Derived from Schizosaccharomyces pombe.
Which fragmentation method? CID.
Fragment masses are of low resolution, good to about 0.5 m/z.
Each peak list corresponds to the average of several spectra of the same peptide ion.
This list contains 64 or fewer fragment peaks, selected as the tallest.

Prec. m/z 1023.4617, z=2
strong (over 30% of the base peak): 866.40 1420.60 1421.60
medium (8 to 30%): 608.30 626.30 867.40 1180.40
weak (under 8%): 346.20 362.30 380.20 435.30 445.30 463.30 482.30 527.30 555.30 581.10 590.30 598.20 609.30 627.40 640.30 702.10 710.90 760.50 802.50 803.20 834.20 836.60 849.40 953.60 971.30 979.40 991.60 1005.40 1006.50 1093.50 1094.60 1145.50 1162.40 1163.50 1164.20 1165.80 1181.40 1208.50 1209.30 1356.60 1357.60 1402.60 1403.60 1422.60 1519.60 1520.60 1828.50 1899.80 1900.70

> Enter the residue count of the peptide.
Length: 17 residues.

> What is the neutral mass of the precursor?
Computed: 2044.909 Da. Method: (m/z − 1.00728) × 2.

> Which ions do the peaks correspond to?
1420.60 -> y12, 1421.60 -> y12 isotope, 866.40 -> y7, 1180.40 -> b10, 867.40 -> y7 isotope, 626.30 -> b5, 608.30 -> b5-H2O, 710.90 -> y12++, 1163.50 -> b10-NH3, 1162.40 -> b10-H2O, 1181.40 -> b10 isotope, 1093.50 -> y9, 1208.50 -> y10, 979.40 -> y8, 598.20 -> a5, 760.50 -> y13++, 1519.60 -> y13, 1402.60 -> y12-H2O, 527.30 -> b4, 627.40 -> b5 isotope, 1094.60 -> y9 isotope, 609.30 -> b5-H2O isotope, 1899.80 -> b16, 1209.30 -> y10 isotope, 1520.60 -> y13 isotope, 346.20 -> y3, 640.30 -> y5, 1900.70 -> b16 isotope

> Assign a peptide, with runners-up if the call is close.
YSEFVPDDNIPEM(ox)FQAK
Est. probability: 99%
Runners-up: none

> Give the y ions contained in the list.
y3, y5, y7, y8, y9, y10, y12 and y13.